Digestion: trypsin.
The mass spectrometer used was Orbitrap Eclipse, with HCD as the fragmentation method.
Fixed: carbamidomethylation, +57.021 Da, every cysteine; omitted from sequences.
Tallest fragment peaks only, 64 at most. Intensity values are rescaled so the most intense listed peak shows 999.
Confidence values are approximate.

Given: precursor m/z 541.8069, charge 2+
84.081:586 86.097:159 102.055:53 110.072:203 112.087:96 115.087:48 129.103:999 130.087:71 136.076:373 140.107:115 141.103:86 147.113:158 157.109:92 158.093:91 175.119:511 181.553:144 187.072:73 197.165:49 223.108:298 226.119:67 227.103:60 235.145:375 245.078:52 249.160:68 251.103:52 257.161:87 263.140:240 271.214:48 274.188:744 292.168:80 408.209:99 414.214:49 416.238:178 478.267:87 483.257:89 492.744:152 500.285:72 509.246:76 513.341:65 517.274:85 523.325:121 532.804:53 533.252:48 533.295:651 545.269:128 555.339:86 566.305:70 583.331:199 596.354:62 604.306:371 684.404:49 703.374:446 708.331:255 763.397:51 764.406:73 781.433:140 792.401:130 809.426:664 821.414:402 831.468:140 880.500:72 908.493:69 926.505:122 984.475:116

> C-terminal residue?
Arginine, written R.

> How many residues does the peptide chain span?
Length: 8 residues.

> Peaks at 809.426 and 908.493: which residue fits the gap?
The gap amounts to 99.067; the matching residue is valine (V) at residue mass 99.068.

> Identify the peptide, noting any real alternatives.
RNQK(prop)PEVR
Estimated confidence: fairly high

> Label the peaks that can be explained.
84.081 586 ?
86.097 159 ?
102.055 53 imm(E)
110.072 203 ?
112.087 96 imm(R-NH3)
115.087 48 ?
129.103 999 ?
130.087 71 ?
136.076 373 ?
140.107 115 ?
141.103 86 ?
147.113 158 ?
157.109 92 y1-H2O
158.093 91 y1-NH3
175.119 511 y1
181.553 144 ?
187.072 73 ?
197.165 49 ?
223.108 298 ?
226.119 67 ?
227.103 60 ?
235.145 375 ?
245.078 52 ?
249.160 68 ?
251.103 52 ?
257.161 87 y2-NH3
263.140 240 ?
271.214 48 ?
274.188 744 y2
292.168 80 b4++
408.209 99 ?
414.214 49 ?
416.238 178 ?
478.267 87 ?
483.257 89 y4-NH3
492.744 152 ?
500.285 72 y4
509.246 76 ?
513.341 65 ?
517.274 85 ?
523.325 121 ?
532.804 53 precursor-H2O++
533.252 48 ?
533.295 651 precursor-NH3++
545.269 128 ?
555.339 86 a4
566.305 70 b4-NH3
583.331 199 b4
596.354 62 ?
604.306 371 ?
684.404 49 y5
703.374 446 ?
708.331 255 ?
763.397 51 ?
764.406 73 ?
781.433 140 a6
792.401 130 b6-NH3
809.426 664 b6
821.414 402 ?
831.468 140 ?
880.500 72 a7
908.493 69 b7
926.505 122 y7
984.475 116 ?

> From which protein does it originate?
Large ribosomal subunit protein eL24 (RPL24, P83731, Homo sapiens), residues 94 to 101.

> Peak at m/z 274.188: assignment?
Assignment for m/z 274.188: y2, i.e. the last 2 residues (VR), charge 1+.

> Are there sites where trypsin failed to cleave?
Uncut after R1; total 1.